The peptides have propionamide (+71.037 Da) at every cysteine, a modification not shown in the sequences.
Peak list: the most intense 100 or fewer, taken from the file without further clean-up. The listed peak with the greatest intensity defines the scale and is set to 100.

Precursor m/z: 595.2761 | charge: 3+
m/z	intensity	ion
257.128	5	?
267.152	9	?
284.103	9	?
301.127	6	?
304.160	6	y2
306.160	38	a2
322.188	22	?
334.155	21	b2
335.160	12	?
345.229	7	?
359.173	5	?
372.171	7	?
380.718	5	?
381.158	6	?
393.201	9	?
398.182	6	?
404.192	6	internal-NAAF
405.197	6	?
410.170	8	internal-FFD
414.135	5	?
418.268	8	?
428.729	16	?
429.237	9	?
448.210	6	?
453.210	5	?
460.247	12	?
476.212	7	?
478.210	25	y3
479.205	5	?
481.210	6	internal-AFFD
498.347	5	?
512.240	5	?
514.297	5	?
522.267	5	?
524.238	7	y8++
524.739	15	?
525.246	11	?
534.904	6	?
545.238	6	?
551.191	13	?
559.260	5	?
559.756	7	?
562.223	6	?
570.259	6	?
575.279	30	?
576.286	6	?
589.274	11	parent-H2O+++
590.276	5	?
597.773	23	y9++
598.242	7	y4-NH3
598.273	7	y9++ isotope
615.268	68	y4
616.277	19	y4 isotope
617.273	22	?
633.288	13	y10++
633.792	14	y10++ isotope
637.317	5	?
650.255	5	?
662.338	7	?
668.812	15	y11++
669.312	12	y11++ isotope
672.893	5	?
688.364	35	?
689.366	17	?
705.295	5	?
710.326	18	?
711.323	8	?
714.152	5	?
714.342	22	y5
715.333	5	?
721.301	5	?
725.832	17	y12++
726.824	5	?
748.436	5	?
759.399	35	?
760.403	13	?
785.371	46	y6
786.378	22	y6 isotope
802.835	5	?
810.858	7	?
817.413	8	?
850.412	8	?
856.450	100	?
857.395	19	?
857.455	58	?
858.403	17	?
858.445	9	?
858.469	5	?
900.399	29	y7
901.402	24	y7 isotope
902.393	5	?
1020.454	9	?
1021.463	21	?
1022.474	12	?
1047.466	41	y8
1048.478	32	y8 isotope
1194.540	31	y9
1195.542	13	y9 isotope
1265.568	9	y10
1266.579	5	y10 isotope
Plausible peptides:
1. FWNAAFFDAVHCER	0.99
PTMs: only the fixed ones; Calculated mass: 1782.7937 Da; Mass error: +7.2 ppm; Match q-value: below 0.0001; From protein: Uncharacterized protein KIAA0513 (KIAA0513, O60268); Taxon: Homo sapiens; Precursor neutral mass: 1782.806 Da

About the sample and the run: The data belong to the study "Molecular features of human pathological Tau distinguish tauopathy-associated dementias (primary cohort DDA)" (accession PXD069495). The biological material was derived from Homo sapiens. Recorded for this sample: material: cerebral cortex; clinical group: chronic traumatic encephalopathy; extract: sarkosyl-insoluble fraction. Digested with trypsin. Instrument | timsTOF Pro.